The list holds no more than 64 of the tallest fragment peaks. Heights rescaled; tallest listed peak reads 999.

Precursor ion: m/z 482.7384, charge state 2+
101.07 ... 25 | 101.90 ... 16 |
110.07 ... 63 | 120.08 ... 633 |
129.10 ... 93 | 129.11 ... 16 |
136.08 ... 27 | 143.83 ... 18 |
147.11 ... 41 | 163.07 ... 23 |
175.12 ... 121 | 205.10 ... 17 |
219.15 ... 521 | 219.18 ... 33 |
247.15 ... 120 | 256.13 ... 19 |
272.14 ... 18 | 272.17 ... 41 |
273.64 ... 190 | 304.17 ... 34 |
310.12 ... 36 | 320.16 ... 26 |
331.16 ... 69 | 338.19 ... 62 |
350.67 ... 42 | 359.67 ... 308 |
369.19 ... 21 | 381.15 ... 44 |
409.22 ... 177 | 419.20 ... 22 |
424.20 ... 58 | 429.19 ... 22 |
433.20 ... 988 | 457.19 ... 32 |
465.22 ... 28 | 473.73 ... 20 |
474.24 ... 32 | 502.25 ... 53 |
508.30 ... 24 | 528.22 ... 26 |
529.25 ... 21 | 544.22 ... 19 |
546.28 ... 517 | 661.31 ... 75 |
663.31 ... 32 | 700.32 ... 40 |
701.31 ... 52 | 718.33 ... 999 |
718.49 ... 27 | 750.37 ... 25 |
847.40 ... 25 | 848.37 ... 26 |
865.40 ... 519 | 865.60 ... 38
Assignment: VFGDHAYR 0.99
Mods: none
Formula: C44H61N13O12
Calculated mass: 963.4563 Da
Matched intensity: 89%
Cleavages seen: 7 of 7
Measured neutral mass: 963.462 Da
Order taken from the database: none
Fragment ions:
101.07 ... 25 (none) | 101.90 ... 16 (none) |
110.07 ... 63 (imm H) | 120.08 ... 633 (imm F) |
129.10 ... 93 (none) | 129.11 ... 16 (imm R) |
136.08 ... 27 (imm Y) | 143.83 ... 18 (none) |
147.11 ... 41 (none) | 163.07 ... 23 (none) |
175.12 ... 121 (y1) | 205.10 ... 17 (internal FG) |
219.15 ... 521 (a2) | 219.18 ... 33 (none) |
247.15 ... 120 (b2) | 256.13 ... 19 (none) |
272.14 ... 18 (none) | 272.17 ... 41 (none) |
273.64 ... 190 (y4++) | 304.17 ... 34 (b3) |
310.12 ... 36 (internal GDH) | 320.16 ... 26 (none) |
331.16 ... 69 (y5++) | 338.19 ... 62 (y2) |
350.67 ... 42 (y6-H2O++) | 359.67 ... 308 (y6++) |
369.19 ... 21 (none) | 381.15 ... 44 (internal GDHA) |
409.22 ... 177 (y3) | 419.20 ... 22 (b4) |
424.20 ... 58 (y7-H2O++) | 429.19 ... 22 (none) |
433.20 ... 988 (y7++) | 457.19 ... 32 (internal FGDH) |
465.22 ... 28 (none) | 473.73 ... 20 (precursor-H2O++) |
474.24 ... 32 (none) | 502.25 ... 53 (none) |
508.30 ... 24 (none) | 528.22 ... 26 (none) |
529.25 ... 21 (y4-NH3) | 544.22 ... 19 (none) |
546.28 ... 517 (y4) | 661.31 ... 75 (y5) |
663.31 ... 32 (none) | 700.32 ... 40 (y6-H2O) |
701.31 ... 52 (y6-NH3) | 718.33 ... 999 (y6) |
718.49 ... 27 (none) | 750.37 ... 25 (none) |
847.40 ... 25 (none) | 848.37 ... 26 (y7-NH3) |
865.40 ... 519 (y7) | 865.60 ... 38 (none)

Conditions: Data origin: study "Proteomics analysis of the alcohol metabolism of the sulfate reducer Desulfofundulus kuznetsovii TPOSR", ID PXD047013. The sample was prepared from Desulfofundulus sp. TPOSR. Sample conditions: strain: TPOSR (DSM 110707); genome: GCF_011393055.1; material: cells; time: mid-exponential phase. The protease here was trypsin. The spectra come from Orbitrap Exploris 480, and fragmentation was by HCD.